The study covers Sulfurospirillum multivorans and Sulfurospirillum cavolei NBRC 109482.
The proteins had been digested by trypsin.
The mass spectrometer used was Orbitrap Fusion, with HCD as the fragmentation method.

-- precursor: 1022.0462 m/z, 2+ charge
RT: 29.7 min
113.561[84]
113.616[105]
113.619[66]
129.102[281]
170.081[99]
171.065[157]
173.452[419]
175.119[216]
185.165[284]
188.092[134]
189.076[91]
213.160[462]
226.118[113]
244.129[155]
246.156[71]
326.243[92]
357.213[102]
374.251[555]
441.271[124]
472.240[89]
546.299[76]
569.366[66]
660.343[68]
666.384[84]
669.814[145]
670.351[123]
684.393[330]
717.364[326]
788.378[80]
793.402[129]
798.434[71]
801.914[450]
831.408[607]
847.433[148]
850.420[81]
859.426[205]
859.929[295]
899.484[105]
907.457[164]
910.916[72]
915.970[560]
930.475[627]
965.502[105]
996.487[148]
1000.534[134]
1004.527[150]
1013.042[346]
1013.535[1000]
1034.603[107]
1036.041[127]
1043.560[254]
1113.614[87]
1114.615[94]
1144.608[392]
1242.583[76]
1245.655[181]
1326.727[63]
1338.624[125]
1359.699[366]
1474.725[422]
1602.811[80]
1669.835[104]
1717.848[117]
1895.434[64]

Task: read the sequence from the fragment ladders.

Precursor m/z 1022.0462, charge 2+, neutral mass 2042.078 Da.

Stepping through the y ions from the C-terminus, beginning from water plus a proton (19.018):
y1 175.119: +156.101 = R
y2 246.156: +71.037 = A
y3 374.251: +128.095 = K
y5 546.299: +172.048 = a gap consistent with D + G
y6 660.343: +114.044 = N
y7 717.364: +57.021 = G
y8 831.408: +114.044 = N
y9 930.475: +99.067 = V
y10 1043.560: +113.085 = L/I
y11 1144.608: +101.048 = T
y12 1245.655: +101.047 = T
y13 1359.699: +114.044 = N
y14 1474.725: +115.026 = D
y15 1602.811: +128.086 = K
y16 1717.848: +115.037 = D
How far from the last y ion to MH+? 325.24 = an unread stretch

b series, N-terminal residue first, counted from a proton (1.007):
b2 213.160: +212.153 = a gap consistent with L/I + V
b3 326.243: +113.083 = L/I
b4 441.271: +115.028 = D
b5 569.366: +128.095 = K
b6 684.393: +115.027 = D
b7 798.434: +114.041 = N
b8 899.484: +101.050 = T
b9 1000.534: +101.050 = T
b10 1113.614: +113.080 = L/I
b12 1326.727: +213.113 = a gap consistent with G + R, or N + V
b 1669.835: +343.108 = an unread stretch
What remains between the final b ion and the whole peptide (MH+, less water)? 355.24 = an unread stretch

So far the sequence reads [212.153]LDKDNTTLVNGN[172.048]KAR, with masses in place of the unread parts. Read L as L or I.

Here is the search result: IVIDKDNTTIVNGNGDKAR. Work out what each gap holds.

The gap of 212.153 is IV, calculated 212.152.
The gap of 172.048 is GD, calculated 172.048.
Its calculated mass is 2042.076 Da, and the precursor gives 2042.078.

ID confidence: 99%
Fragment ions: 1013.535 = p-NH3²⁺, 930.475 = y9, 831.408 = y8, 915.970 = y17²⁺, 374.251 = y3, 213.160 = b2, 801.914 = y15²⁺, 1474.725 = y14, 1144.608 = y11, 1359.699 = y13, 1013.042 = p-H2O²⁺, 684.393 = b6, 717.364 = y7, 859.929 = y16²⁺ M+1, 185.165 = a2, 1043.560 = y10, 175.119 = y1, 859.426 = y16²⁺, 1245.655 = y12, 907.457 = y17-NH3²⁺, 244.129 = DK internal, 1000.534 = b9, 793.402 = y15-NH3²⁺, 441.271 = b4, 1717.848 = y16, 965.502 = y18²⁺, 899.484 = b8, 1669.835 = b16, 357.213 = IDK internal, 1114.615 = b10 M+1, 326.243 = b3, 472.240 = IDKD internal, 1113.614 = b10, 666.384 = b6-H2O, 850.420 = y16-H2O²⁺, 1602.811 = y15, 546.299 = y5, 246.156 = y2, 798.434 = b7, 660.343 = y6, 569.366 = b5, 1326.727 = b12